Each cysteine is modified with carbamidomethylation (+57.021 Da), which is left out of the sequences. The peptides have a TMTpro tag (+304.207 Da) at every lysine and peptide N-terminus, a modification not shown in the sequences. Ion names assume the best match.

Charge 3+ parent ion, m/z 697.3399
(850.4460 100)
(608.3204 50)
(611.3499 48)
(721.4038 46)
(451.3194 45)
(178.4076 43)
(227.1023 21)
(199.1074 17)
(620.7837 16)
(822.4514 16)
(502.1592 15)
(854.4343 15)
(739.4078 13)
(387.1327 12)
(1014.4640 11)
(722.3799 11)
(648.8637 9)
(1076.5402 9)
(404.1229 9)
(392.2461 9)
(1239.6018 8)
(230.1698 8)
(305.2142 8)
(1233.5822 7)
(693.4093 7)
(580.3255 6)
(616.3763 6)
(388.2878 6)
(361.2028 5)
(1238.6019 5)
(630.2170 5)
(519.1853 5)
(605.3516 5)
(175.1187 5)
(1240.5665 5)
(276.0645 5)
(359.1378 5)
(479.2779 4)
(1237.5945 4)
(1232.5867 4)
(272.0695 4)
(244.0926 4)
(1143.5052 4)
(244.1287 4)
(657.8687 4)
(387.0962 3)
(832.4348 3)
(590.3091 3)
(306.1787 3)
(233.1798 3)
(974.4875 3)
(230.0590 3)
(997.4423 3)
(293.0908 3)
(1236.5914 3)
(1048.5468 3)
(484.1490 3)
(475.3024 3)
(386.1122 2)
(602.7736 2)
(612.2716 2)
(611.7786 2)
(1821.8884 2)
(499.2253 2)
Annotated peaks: 451.3194 y1 +K, 611.3499 y2 +C, 306.1787 y2(2+), 739.4078 y3 +Q, 854.4343 y4 +D, 1014.4640 y5 +C, 1143.5052 y6 +E, 1240.5665 y7 +P, 620.7837 y7(2+), 392.2461 b1 +S, 479.2779 b2 +S, 608.3204 b3 +E, 721.4038 b4 +L, 850.4460 b5 +E, 1076.5402 b7 +PE, 722.3799 y3-NH3, 997.4423 y5-NH3, 499.2253 y5-NH3(2+), 611.7786 y7-H2O(2+), 612.2716 y7-NH3(2+), 590.3091 b3-H2O, 832.4348 b5-H2O, 580.3255 a3, 693.4093 a4, 822.4514 a5, 1048.5468 a7, 199.1074 EP-CO internal, 227.1023 EP internal, 244.0926 DQ internal, 276.0645 CD internal, 387.1327 PEC internal, 404.1229 CDQ internal, 502.1592 PECD internal, 630.2170 PECDQ internal, 305.2142 whole tag
Best candidate: SSELEPECDQCK
Estimated confidence: very strong
Modifications: only the fixed ones
Formula: C73[13C]14H142N18[15N]4O32S2
Monoisotopic mass: 2088.9953 Da
Share of listed intensity explained: 76%
Backbone bonds with an ion: 11 of 11
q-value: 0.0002
Organism: Homo sapiens
Residues whose order the peaks leave open: none

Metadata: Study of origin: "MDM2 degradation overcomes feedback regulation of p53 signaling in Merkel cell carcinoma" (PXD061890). Organism: Homo sapiens. Cleaved with trypsin. Spectra were acquired by HCD fragmentation; the instrument was Orbitrap Fusion Lumos.